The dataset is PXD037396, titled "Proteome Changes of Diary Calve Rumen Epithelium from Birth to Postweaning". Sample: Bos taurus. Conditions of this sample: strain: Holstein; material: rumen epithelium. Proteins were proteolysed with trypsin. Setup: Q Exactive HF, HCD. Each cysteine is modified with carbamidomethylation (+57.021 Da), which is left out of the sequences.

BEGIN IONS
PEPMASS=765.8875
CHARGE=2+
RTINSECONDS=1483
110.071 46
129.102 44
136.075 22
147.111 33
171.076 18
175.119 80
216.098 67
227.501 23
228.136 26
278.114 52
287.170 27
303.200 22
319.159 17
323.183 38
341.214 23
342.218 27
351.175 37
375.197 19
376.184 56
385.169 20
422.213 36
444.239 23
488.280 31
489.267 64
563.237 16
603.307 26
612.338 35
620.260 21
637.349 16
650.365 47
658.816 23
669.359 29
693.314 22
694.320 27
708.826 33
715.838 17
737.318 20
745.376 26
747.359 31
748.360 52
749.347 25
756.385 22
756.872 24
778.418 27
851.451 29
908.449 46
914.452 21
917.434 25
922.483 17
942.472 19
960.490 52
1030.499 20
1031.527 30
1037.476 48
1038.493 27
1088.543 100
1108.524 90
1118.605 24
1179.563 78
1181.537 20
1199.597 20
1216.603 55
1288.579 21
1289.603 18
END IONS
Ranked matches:
- SGAVQGAGSFGPGSPVR: confident
Bond coverage: 8 of 16
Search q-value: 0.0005
Protein's organism: Bos taurus
Neutral mass: 1529.760 Da
Annotation:
- 1088.54: y12
- 175.12: y1
- 216.10: b3
- 1216.60: y13
- 960.49: y10
- 612.34: y6
- 1031.53: y11
- 669.36: y7
- 228.14: GAV internal
- 756.87: p-18^2+
- 942.47: y10-18